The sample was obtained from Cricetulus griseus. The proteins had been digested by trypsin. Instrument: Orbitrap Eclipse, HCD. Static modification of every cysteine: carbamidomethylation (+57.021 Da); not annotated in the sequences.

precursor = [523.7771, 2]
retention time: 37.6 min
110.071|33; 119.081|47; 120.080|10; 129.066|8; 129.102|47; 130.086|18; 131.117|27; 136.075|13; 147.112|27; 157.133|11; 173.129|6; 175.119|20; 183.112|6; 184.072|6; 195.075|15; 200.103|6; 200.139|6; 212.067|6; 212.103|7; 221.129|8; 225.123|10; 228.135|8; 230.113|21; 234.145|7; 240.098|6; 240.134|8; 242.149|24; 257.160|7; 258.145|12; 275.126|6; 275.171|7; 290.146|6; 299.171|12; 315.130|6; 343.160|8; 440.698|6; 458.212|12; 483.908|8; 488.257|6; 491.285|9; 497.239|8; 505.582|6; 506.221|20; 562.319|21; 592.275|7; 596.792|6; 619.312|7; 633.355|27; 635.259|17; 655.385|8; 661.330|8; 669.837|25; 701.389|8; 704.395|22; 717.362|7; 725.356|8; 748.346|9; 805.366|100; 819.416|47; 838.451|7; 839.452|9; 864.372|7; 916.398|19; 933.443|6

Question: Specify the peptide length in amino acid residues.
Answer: 12 residues.

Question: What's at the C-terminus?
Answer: K = lysine.

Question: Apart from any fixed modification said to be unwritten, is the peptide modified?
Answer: No, none to report.

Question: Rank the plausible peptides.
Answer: AGVDAAAGSISK (99%)

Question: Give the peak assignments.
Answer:
- 147.112: y1
- 234.145: y2
- 491.285: y5
- 562.319: y6
- 633.355: y7
- 704.395: y8
- 819.416: y9
- 488.257: y11^2+
- 129.066: b2
- 228.135: b3
- 343.160: b4
- 129.102: y1-18
- 130.086: y1-17
- 200.139: a3
- 200.103: internal AAG
- 240.134: internal GSI-18
- 258.145: internal GSI

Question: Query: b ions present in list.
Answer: b2, b3 and b4.

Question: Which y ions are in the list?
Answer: y1, y2, y5, y6, y7, y8, y9 and y11.